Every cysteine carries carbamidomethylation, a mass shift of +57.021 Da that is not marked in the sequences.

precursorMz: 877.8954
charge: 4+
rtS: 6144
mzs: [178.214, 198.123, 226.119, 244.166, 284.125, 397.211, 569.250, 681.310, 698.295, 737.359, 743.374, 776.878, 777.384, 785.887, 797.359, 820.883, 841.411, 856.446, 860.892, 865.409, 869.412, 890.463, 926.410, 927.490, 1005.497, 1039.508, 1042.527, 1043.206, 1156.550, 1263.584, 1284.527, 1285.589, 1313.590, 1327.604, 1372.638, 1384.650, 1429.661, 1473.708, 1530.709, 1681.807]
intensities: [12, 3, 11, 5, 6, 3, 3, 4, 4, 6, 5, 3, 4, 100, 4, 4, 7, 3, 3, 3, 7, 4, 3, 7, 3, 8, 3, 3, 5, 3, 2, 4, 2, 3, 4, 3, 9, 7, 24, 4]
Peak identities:
865.409	y7
1313.590	y11
1384.650	y12 +A
1681.807	y15 +PSL
841.411	y15^2+
1039.508	y19^2+
569.250	b5
698.295	b6 +E
797.359	b7 +V
926.410	b8 +E
1284.527	b11 +NDE
Peptide candidates:
1. SHCLAEVENDEM[Oxidation]PADLPSLAADYVESKDVCK: 90%
Elemental formula: C146H230N38O56S3; Theoretical neutral mass: 3507.5480 Da; Precursor mass error: +1.3 ppm; Explained intensity: 14%; Bond coverage: 10 of 30; Measured neutral mass: 3507.552 Da; Stretches of unproven order: S1-A5, N9-E11, P13-L16, P17-L19, A21-V24, E25-K31

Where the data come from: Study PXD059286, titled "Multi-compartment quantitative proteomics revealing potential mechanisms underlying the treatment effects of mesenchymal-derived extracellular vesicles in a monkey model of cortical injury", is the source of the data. Taxonomy: Macaca mulatta. Sample details: material: depleted plasma; health: cortical injury of primary motor cortex; time: 14 days after injury (before second infusion). Proteolytic enzyme: trypsin. Fragmentation: HCD; instrument: Orbitrap Fusion Lumos.